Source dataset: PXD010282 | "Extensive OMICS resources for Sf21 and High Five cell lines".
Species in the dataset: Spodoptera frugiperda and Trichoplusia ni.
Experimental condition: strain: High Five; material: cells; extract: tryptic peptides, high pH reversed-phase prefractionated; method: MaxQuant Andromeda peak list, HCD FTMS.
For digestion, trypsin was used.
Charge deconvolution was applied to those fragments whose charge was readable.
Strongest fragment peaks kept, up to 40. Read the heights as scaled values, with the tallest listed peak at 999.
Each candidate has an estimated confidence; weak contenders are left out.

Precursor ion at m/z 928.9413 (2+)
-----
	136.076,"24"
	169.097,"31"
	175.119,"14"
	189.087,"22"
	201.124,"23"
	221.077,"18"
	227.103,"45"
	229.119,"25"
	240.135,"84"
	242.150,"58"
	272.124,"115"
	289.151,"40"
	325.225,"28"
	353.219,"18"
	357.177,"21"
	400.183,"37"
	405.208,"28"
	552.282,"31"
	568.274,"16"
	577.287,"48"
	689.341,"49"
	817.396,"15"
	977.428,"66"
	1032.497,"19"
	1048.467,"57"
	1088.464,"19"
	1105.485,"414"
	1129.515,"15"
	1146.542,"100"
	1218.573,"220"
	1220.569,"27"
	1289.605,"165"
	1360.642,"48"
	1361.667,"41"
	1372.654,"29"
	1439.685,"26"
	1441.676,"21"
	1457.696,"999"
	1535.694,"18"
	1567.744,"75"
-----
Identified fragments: int PA 169.097; y1 175.119; int PAA 240.135; int LQ 242.150; b2 272.124; int PAAL 353.219; b3 400.183; y3 405.208; y4 552.282; b5 568.274; y5 689.341; y6 817.396; y7 977.428; y8 1048.467; y9-NH3 1088.464; y9 1105.485; y10 1218.573; y11 1289.605; y12 1360.642; y13-H2O 1439.685; y13 1457.696; b14-H2O 1535.694; y14-H2O 1567.744
What it could be: {"(+43.01)-DLQPAALGAC(+57.02)QHFTER": "80%"}
Observed mass: 1855.868 Da